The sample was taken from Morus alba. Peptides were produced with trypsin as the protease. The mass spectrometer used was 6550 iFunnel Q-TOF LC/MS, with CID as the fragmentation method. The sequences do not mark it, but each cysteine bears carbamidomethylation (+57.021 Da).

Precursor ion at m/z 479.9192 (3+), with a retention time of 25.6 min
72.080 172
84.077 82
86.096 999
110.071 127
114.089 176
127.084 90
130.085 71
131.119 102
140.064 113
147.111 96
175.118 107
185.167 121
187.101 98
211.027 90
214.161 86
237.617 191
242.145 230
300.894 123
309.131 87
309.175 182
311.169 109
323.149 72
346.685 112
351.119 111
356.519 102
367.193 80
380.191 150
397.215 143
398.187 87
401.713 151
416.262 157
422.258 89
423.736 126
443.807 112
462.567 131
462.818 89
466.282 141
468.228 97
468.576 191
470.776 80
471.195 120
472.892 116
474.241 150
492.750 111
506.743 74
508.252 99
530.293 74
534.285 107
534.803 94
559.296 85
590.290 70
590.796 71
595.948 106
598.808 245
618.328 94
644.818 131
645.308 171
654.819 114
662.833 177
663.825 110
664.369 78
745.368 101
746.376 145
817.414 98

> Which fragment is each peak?
- 175.118: y1 +R
- 416.262: y3 +QL
- 309.175: y5 2+ +SN
- 746.376: y6 +E
- 817.414: y7 +A
- 534.285: y9 2+ +HL
- 598.808: y10 2+ +E
- 662.833: y11 2+ +Q
- 508.252: b4
- 311.169: b5 2+ +L
- 346.685: b6 2+ +A
- 590.290: y10-NH3 2+
- 474.241: prec-NH3 3+
- 380.191: int EHL
- 86.096: imm. L/I
- 110.071: imm. H
- 590.796: y10-NH3 2+ isotope

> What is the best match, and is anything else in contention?
IQEHLAESNQLR
How sure: 99%

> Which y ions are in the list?
y1, y3, y5, y6, y7, y9, y10 and y11.

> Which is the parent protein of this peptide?
NAB domain-containing protein (L484_012068, W9SEL6, Morus notabilis), residues 426 to 437.

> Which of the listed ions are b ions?
b4, b5 and b6.